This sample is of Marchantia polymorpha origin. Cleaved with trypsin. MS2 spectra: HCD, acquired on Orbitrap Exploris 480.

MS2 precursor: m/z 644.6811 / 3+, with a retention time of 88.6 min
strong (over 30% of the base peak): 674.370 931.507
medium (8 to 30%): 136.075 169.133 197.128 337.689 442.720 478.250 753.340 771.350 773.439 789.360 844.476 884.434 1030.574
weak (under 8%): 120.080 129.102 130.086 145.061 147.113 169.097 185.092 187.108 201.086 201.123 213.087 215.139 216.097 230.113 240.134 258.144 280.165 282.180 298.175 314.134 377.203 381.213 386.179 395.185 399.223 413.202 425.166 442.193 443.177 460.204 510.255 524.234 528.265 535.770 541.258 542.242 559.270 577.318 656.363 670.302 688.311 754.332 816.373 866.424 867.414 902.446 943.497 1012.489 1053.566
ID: QTETVETLVSAVPVTTEK
Confidence: 90%
Mods: none; Formula: C83H142N20O32; Calculated mass: 1931.0099 Da; Bond coverage: 14 of 17; Source protein: Uncharacterized protein (AXG93_1823s1020, A0A176VWK6); Precursor neutral mass: 1931.021 Da; Order taken from the database: Q1-T2, E3-T4, T16-E17
Ion assignments: 147.11 is y1+, 377.20 is y3+, 478.25 is y4+, 577.32 is y5+, 674.37 is y6+, 337.69 is y6++, 773.44 is y7+, 844.48 is y8+, 931.51 is y9+, 1030.57 is y10+, 230.11 is b2+, 460.20 is b4+, 559.27 is b5+, 688.31 is b6+, 789.36 is b7+, 902.45 is b8+, 129.10 is y1-H2O+, 130.09 is y1-NH3+, 258.14 is y2-H2O+, 656.36 is y6-H2O+, 213.09 is b2-NH3+, 442.19 is b4-H2O+, 443.18 is b4-NH3+, 541.26 is b5-H2O+, 542.24 is b5-NH3+, 670.30 is b6-H2O+, 771.35 is b7-H2O+, 884.43 is b8-H2O+, 169.10 is int(VS-H2O), 169.13 is int(VP-CO), 187.11 is int(VS), 197.13 is int(VP), 201.12 is int(TV), 215.14 is int(TL), 280.17 is int(PVT-H2O), 298.18 is int(PVT), 399.22 is int(PVTT), 528.27 is int(PVTTE)